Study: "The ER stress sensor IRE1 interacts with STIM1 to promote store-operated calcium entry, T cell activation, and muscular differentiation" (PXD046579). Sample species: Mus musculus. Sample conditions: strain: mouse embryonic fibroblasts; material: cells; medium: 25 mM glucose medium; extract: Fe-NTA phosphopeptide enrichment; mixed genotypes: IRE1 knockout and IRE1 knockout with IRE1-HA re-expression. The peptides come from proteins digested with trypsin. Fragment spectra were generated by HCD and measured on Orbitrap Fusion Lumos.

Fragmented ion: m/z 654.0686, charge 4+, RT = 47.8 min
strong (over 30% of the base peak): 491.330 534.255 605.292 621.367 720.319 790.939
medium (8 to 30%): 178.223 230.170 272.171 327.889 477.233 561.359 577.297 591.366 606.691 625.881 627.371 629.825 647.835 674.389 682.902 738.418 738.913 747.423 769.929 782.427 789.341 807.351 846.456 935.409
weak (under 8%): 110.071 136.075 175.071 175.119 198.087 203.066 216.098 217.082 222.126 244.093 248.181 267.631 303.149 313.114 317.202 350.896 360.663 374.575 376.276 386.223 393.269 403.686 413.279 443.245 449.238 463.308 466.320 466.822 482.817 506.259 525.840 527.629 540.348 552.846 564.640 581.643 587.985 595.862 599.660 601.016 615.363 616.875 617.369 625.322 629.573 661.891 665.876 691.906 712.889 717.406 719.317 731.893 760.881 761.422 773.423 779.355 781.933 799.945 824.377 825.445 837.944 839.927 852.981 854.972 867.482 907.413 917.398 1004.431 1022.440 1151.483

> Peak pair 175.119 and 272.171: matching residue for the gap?
The interval measures 97.052 and matches proline (P), residue mass 97.053.

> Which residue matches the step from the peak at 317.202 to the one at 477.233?
The distance between the peaks is 160.031, which fits the residue mass of cysteine (C) with carbamidomethylation, 160.031.

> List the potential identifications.
(tmt)-SC(cam)GADSQSENEAS(ph)PVK(tmt)RPR
Confidence: almost certain, 99%

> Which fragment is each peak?
175.071: DS-28 internal
175.119: y1
198.087: SQ-18 internal
203.066: DS internal
216.098: SQ internal
217.082: SE internal
230.170: whole tag
244.093: EN internal
272.171: y2
317.202: b1
327.889: y6^3
393.269: y4^2
449.238: a2
477.233: b2
482.817: y6-17^2
491.330: y6^2
506.259: a3
525.840: y7-98^2
534.255: b3
561.359: y8-98^2
577.297: a4
605.292: b4
625.881: y9-98^2
629.573: precursor-98^4
682.902: y10-98^2
720.319: b5
731.893: y10^2
747.423: y11-98^2
779.355: a6
789.341: b6-18
790.939: y12-98^2
807.351: b6
839.927: y12^2
854.972: y13-98^2
907.413: a7
917.398: b7-18
935.409: b7
1004.431: b8-18
1022.440: b8
1151.483: b9